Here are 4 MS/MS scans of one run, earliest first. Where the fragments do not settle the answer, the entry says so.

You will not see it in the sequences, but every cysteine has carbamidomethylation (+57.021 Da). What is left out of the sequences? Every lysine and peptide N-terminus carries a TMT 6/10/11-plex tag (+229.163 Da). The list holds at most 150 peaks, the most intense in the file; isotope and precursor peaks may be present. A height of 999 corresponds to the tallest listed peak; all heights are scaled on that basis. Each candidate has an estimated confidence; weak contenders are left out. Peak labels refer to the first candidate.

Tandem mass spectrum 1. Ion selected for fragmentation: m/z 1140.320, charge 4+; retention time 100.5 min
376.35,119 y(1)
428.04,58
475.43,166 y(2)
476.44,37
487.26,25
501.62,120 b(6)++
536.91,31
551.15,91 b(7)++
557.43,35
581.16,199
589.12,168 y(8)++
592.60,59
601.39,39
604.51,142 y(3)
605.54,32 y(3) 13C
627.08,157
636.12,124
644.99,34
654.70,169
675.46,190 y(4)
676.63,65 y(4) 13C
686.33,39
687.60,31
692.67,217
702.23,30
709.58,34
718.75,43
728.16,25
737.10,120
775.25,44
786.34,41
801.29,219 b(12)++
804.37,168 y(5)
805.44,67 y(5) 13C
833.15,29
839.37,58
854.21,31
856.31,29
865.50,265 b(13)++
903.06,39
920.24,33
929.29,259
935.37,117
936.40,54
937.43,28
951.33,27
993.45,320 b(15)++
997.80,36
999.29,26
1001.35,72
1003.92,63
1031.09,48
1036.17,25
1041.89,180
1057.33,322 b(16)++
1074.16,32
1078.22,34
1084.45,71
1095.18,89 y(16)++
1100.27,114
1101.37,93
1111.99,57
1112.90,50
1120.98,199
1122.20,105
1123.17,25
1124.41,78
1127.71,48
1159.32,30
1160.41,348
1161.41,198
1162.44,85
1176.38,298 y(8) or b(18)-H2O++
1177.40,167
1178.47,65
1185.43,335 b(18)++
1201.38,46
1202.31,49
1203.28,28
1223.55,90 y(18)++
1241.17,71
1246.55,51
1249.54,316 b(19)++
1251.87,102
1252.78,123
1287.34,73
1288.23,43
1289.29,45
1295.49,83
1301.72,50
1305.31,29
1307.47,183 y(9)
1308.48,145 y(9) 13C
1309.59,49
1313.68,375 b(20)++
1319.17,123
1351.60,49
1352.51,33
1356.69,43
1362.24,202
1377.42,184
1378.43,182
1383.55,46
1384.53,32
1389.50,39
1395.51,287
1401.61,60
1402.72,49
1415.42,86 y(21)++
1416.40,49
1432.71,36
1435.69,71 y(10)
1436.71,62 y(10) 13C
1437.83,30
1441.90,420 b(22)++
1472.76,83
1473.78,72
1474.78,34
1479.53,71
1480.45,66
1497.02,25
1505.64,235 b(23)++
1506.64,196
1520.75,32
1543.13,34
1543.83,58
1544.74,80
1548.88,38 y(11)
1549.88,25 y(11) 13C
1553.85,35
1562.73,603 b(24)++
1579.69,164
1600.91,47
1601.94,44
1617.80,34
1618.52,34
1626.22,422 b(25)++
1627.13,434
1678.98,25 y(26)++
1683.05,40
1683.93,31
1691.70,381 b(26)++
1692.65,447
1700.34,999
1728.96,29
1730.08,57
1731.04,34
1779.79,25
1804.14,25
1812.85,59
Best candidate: TQ(deam)HEEFVTSLAQQQQQQQQQQQQLQMPQM(ox)EAEVK
Posterior probability: 50%
Also possible: TQHEEFVTSLAQ(deam)QQQQQQQQQQQLQMPQM(ox)EAEVK (20%); TQHEEFVTSLAQQ(deam)QQQQQQQQQQLQMPQM(ox)EAEVK (10%)
Positional isomers that this scan does not fully resolve.

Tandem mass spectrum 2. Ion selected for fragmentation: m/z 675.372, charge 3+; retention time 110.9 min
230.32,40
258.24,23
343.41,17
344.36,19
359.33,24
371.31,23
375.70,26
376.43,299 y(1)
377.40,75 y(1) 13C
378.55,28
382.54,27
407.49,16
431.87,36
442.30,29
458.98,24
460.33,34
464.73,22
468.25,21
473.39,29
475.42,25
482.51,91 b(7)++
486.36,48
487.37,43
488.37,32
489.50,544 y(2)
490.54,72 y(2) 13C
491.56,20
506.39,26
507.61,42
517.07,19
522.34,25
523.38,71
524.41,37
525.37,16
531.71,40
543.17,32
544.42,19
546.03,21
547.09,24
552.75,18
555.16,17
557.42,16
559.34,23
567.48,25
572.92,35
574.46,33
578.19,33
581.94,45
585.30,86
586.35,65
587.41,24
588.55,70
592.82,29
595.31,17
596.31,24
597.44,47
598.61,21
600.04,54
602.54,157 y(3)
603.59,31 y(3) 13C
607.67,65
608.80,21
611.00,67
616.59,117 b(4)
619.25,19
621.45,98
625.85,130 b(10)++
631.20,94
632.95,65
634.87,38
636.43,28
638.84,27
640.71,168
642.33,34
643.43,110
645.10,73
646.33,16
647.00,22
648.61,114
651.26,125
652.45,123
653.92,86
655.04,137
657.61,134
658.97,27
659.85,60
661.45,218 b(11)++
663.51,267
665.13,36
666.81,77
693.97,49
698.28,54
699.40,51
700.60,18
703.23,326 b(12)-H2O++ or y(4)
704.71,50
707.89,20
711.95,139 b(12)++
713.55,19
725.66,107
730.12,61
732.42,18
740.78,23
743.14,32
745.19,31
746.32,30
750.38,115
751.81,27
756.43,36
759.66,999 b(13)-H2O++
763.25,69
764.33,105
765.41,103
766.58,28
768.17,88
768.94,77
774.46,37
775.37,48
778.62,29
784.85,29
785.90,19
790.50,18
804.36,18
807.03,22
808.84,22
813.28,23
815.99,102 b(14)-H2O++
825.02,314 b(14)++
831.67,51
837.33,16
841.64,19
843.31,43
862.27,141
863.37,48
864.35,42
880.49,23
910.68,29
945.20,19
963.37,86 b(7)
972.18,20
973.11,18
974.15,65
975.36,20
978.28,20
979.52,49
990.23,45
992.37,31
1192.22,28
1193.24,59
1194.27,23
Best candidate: DASLM(ox)VTN(deam)DGATILK
Posterior probability: 95%
Also possible: n/a
Calculated monoisotopic mass: 2023.0913 Da; Explained intensity: 38%; Protein's organism: Homo sapiens

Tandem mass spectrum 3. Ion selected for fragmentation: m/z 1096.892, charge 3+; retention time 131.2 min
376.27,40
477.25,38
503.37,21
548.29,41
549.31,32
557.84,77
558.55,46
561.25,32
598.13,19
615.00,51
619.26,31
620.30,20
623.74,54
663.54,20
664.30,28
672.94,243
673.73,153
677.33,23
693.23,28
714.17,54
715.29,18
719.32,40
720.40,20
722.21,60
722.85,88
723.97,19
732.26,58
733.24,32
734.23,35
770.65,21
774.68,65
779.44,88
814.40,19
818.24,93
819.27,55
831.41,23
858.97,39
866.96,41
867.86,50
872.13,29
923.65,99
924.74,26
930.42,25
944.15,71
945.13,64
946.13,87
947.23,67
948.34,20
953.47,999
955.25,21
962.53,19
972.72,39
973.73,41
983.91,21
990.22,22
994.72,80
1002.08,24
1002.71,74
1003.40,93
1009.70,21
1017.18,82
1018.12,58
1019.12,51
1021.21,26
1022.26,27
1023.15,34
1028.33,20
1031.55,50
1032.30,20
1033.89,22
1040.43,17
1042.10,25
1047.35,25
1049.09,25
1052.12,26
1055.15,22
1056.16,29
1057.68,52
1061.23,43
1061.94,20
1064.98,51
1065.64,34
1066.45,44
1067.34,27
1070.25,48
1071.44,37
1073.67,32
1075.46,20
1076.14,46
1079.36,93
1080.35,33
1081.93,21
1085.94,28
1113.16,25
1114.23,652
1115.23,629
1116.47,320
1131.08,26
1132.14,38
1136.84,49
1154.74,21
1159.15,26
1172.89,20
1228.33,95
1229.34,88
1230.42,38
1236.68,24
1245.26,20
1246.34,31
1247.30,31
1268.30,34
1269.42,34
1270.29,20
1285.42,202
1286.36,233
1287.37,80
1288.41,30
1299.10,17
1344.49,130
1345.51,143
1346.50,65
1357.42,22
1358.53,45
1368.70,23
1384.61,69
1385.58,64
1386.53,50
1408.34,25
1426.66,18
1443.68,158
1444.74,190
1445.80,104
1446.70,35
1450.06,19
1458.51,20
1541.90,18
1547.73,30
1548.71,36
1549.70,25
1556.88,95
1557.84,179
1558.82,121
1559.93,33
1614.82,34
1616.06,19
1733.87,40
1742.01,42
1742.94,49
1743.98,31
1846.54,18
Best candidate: unknown

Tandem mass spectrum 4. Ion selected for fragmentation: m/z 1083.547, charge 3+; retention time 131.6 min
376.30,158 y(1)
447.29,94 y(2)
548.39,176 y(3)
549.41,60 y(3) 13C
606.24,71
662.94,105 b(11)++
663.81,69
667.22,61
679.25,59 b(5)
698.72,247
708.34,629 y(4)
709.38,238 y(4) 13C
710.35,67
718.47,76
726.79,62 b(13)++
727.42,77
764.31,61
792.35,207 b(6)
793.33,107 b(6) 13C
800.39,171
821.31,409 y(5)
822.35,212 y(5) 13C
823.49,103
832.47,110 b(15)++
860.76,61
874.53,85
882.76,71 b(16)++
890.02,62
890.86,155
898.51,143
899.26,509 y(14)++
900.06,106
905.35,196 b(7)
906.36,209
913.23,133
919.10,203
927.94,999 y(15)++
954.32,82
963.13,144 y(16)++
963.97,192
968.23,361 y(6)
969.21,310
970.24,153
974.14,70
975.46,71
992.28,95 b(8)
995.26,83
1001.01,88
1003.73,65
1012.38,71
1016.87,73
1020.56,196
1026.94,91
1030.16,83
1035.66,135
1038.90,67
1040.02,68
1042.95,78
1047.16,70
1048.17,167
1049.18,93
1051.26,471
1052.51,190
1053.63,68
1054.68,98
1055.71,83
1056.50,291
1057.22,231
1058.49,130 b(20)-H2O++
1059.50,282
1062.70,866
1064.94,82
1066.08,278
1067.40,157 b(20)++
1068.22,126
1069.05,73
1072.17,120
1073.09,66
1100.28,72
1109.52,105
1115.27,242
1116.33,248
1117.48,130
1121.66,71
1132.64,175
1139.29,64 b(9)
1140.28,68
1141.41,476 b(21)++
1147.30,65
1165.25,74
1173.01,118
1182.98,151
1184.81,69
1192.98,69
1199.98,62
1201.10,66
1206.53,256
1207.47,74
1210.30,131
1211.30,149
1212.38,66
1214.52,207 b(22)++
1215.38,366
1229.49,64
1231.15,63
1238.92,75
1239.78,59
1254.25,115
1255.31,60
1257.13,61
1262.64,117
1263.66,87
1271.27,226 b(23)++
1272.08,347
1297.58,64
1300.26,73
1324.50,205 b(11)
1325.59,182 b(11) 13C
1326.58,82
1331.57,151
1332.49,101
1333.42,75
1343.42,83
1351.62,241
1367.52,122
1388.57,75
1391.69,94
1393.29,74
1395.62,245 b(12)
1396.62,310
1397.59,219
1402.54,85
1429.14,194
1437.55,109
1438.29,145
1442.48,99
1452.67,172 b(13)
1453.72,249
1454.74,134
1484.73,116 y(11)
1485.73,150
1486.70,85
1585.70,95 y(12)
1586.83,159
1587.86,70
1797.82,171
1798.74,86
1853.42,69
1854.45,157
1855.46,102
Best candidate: HTGPGILSM(ox)ANAGPNTN(-nh3)GSQFFICTAK
Posterior probability: 45%
Also possible: HTGPGILSM(ox)ANAGPNTNGSQ(-nh3)FFICTAK (15%); HTGPGILSM(ox)ANAGPN(-nh3)TNGSQFFICTAK (10%)
Positional isomers that this scan does not fully resolve.

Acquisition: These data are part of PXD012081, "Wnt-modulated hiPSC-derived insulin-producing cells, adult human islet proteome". Source organism: Homo sapiens. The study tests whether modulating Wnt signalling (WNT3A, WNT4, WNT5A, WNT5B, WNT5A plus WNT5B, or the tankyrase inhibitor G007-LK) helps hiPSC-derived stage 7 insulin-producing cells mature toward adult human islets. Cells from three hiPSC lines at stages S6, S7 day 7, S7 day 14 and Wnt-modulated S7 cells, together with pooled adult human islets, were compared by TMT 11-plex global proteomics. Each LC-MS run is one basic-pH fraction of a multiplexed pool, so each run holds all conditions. Recorded for this sample: run type: fraction series; material: hiPSC-derived pancreatic endocrine cells and adult pancreatic islets (mixed in TMT pool); extract: basic pH reversed-phase peptide fraction. Peptides were produced with trypsin as the protease. The spectra come from Orbitrap Fusion, and fragmentation was by CID. Expect fragment mass errors of up to 0.5 m/z.